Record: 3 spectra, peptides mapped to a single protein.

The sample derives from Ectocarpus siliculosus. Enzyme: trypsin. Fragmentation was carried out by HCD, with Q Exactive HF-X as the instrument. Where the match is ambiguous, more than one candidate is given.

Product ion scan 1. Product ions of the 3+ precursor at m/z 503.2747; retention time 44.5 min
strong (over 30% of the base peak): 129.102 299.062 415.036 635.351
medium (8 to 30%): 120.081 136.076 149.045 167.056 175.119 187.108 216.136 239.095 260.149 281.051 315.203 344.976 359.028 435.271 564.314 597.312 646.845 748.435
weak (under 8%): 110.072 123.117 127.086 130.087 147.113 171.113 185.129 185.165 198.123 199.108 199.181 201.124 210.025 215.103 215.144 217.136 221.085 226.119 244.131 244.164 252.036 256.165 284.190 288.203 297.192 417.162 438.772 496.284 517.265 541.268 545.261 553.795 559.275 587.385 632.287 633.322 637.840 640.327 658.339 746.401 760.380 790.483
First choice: SKVSDDKLAEFIR
Reliability: very high, 99%
Peaks accounted for:
y5: 635.35
y6: 748.44
y11++: 646.85
y10++: 597.31
b2: 216.14
y1: 175.12
y4: 564.31
imm F: 120.08
b3: 315.20
y3: 435.27
y8++: 496.28
b5: 517.27
b2-H2O: 198.12
b3-H2O: 297.19
b7: 760.38
b2-NH3: 199.11
y7++: 438.77
b6: 632.29
y9++: 553.80
y11-H2O++: 637.84
y2: 288.20
internal VSDD: 417.16
b2 iso1: 217.14

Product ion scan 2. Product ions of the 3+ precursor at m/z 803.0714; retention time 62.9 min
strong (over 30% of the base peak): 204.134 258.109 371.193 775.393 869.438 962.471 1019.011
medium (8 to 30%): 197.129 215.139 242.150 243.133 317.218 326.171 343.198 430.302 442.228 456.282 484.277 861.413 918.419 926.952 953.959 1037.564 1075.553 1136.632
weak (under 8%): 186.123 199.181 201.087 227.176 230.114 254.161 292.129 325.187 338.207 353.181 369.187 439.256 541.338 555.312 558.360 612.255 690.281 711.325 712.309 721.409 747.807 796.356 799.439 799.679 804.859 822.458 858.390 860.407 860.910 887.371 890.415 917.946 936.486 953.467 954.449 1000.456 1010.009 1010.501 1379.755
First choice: GAEILADGEGDDKVTNTYQLIGK
Reliability: very high, 99%
Peaks accounted for:
b3: 258.11
y18++: 962.47
y19++: 1019.01
b4: 371.19
y2: 204.13
y16++: 869.44
y17++: 926.95
y9: 1037.56
y3: 317.22
a4: 343.20
y4: 430.30
a5: 456.28
internal EI-CO: 215.14
internal EI: 243.13
b5: 484.28
y10: 1136.63
y18-NH3++: 953.96
y20++: 1075.55
internal QL: 242.15
internal IL-CO: 199.18
y19-NH3++: 1010.50
y18-H2O++: 953.47
internal IL: 227.18
y5: 558.36
a3: 230.11
y2-H2O: 186.12
y17-H2O++: 917.95
b6: 555.31
y19-H2O++: 1010.01
y12: 1379.76
b4-H2O: 353.18
internal AE: 201.09
internal YQ: 292.13
y5-NH3: 541.34

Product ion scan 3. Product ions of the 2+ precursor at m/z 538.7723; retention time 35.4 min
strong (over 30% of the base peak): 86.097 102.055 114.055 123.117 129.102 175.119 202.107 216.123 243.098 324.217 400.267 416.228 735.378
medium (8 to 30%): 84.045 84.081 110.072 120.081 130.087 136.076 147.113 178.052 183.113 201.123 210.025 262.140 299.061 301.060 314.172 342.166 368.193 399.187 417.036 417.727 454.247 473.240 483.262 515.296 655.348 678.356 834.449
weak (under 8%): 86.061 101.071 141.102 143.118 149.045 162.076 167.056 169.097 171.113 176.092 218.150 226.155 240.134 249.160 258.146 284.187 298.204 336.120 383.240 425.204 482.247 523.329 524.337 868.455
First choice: (ac)-AEVGYDPKR
Reliability: very high, 99%
Peaks accounted for:
b2: 243.10
y6: 735.38
y3: 400.27
imm E: 102.06
b1: 114.06
y1: 175.12
imm K-NH3: 84.08
y7: 834.45
y7++: 417.73
y6++: 368.19
imm Y: 136.08
b3: 342.17
y5: 678.36
y4: 515.30
b4: 399.19
a3: 314.17
y8-H2O++: 473.24
imm E-H2O: 84.05
y3-NH3: 383.24
y8++: 482.25
a1: 86.06
internal GYD: 336.12

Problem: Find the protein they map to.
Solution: Uncharacterized protein (Esi_0002_0150, D7FQ44).

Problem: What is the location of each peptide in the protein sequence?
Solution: AEVGYDPKR (2-10), SKVSDDKLAEFIR (11-23), GAEILADGEGDDKVTNTYQLIGK (40-62).

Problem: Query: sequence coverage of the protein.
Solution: They cover 36% of the protein, 45 of its 126 residues.